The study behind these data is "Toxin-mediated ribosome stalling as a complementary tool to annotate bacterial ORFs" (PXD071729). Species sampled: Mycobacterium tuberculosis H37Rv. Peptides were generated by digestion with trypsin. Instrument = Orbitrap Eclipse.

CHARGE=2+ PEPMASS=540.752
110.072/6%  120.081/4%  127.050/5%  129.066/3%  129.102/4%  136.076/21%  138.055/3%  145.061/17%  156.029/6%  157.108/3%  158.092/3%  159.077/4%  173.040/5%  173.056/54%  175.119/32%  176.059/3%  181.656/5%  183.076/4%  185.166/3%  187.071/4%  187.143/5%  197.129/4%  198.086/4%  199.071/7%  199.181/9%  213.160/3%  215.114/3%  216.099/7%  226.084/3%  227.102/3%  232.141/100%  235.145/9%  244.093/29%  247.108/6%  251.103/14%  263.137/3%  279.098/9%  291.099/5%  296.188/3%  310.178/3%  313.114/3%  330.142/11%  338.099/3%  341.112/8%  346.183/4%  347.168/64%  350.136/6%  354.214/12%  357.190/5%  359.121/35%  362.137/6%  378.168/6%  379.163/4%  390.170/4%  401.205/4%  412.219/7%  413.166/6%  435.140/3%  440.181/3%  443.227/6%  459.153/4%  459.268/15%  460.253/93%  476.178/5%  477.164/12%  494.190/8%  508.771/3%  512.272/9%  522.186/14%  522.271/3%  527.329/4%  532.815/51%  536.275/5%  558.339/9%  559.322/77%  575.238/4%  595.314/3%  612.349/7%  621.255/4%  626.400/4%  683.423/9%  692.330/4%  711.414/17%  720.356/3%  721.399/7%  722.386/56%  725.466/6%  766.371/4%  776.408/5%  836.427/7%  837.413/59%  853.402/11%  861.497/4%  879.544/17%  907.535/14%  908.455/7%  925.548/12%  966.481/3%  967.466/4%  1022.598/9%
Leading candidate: DGADYVIN(deam)GR
Est. probability: 99%
Formula: C45H69N13O18; Theoretical neutral mass: 1079.4884 Da; Backbone bonds with an ion: 8 of 9; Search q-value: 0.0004; Protein match: Probable acyl-CoA dehydrogenase FadE2 (fadE2, P96831); Location: 155-164; Measured neutral mass: 1079.489 Da; Stretches of unproven order: D1-G2
Explained peaks: 129.066 is int. GA, 136.076 is imm Y, 145.061 is a(2), 157.108 is y(1)-H2O, 158.092 is y(1)-NH3, 159.077 is int. AD-CO, 173.056 is b(2), 175.119 is y(1), 185.166 is int. VI-CO, 187.071 is int. AD, 213.160 is int. VI, 215.114 is y(2)-NH3, 216.099 is a(3), 226.084 is b(3)-H2O, 232.141 is y(2), 244.093 is b(3), 251.103 is int. DY-CO, 279.098 is int. DY, 330.142 is y(3)-NH3, 341.112 is b(4)-H2O, 347.168 is y(3), 350.136 is int. ADY, 359.121 is b(4), 378.168 is int. DYV, 443.227 is y(4)-NH3, 460.253 is y(4), 494.190 is a(5), 522.186 is b(5), 559.322 is y(5), 621.255 is b(6), 722.386 is y(6), 837.413 is y(7), 908.455 is y(8)